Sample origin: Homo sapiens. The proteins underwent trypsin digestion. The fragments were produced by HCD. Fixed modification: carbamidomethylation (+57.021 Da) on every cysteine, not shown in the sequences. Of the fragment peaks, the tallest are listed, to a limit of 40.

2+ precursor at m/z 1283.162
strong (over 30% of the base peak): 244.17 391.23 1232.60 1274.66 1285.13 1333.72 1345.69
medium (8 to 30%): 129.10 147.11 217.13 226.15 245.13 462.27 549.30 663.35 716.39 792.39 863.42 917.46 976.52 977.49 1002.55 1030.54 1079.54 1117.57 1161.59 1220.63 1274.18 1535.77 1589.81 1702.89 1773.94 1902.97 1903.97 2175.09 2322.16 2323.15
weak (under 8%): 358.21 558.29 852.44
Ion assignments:
ion	m/z
y(1) +K	147.11
y(2) +P	244.17
y(3) +F	391.23
y(4) +A	462.27
y(5) +S	549.30
y(6) +N	663.35
y(7) +E	792.39
y(8) +A	863.42
y(9) +L	976.52
y(11) +PF	1220.63
y(12) +L	1333.72
y(14) +SD	1535.77
b(7)	716.39
b(9) +SN	917.46
b(10) +I	1030.54
b(11) +S	1117.57
b(12) +D	1232.60
b(13) +L	1345.69
b(15) +PF	1589.81
b(16) +L	1702.89
b(17) +A	1773.94
b(18) +E	1902.97
b(21) +NSA	2175.09
b(22) +F	2322.16
b(22)++	1161.59
y(1)-H2O	129.10
y(2)-H2O	226.15
b(21)-NH3++	1079.54
a(10)	1002.55
precursor-NH3++	1274.66
PF-CO internal	217.13
PF internal	245.13
LPF internal	358.21
PFLAE internal	558.29
b(18) 13C	1903.97
b(22) 13C	2323.15
Putative peptide: FRGNGALSNISDLPFLAENSAFPK [very high, 99%]
Mods: none
Molecular formula: C116H177N31O35
Monoisotopic mass: 2564.3023 Da
Explained intensity: 92%
Bonds covered: 15 of 23
Protein: Ligand-dependent corepressor (LCOR, Q96JN0)
Measured neutral mass: 2564.309 Da